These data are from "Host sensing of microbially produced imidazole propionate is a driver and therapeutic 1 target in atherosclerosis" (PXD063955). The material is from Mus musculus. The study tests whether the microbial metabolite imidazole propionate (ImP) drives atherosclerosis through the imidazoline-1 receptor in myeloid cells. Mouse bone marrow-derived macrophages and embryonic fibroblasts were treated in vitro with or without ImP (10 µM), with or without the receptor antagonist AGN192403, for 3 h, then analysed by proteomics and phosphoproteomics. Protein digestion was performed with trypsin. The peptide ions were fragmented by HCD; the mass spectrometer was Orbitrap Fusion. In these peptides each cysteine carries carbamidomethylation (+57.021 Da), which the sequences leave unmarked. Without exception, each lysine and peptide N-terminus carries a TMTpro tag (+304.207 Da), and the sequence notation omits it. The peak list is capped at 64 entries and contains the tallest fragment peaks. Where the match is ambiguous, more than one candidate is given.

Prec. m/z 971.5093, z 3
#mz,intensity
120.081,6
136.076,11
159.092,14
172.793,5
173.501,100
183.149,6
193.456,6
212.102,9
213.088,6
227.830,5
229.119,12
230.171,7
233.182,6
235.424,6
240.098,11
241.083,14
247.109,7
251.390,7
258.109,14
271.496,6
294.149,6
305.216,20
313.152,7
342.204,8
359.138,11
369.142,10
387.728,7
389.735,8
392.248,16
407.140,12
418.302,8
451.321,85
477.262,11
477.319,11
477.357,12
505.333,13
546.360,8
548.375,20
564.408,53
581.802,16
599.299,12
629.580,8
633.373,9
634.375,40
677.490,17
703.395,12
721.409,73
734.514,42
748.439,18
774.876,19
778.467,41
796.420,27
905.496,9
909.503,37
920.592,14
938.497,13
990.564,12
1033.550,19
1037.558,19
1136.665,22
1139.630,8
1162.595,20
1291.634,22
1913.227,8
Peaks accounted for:
451.321	y1
564.408	y2
677.490	y3
734.514	y4
920.592	y5
1136.665	y7
392.248	b1
505.333	b2
634.375	b3
721.409	b4
905.496	b6
1033.550	b7
1162.595	b8
1291.634	b9
703.395	b4-18
229.119	EV internal
240.098	QE-18 internal
258.109	QE internal
313.152	PSQ internal
359.138	DWG internal
159.092	imm. W
305.216	intact tag
Interpretation: SIESPSQEEQEVETDWGLLK (near certain)
Mods: only the fixed ones
Error: +3.9 ppm
Share of listed intensity explained: 49%
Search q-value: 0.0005
Neutral mass: 2911.506 Da
Peptide ends: one end was not made by the enzyme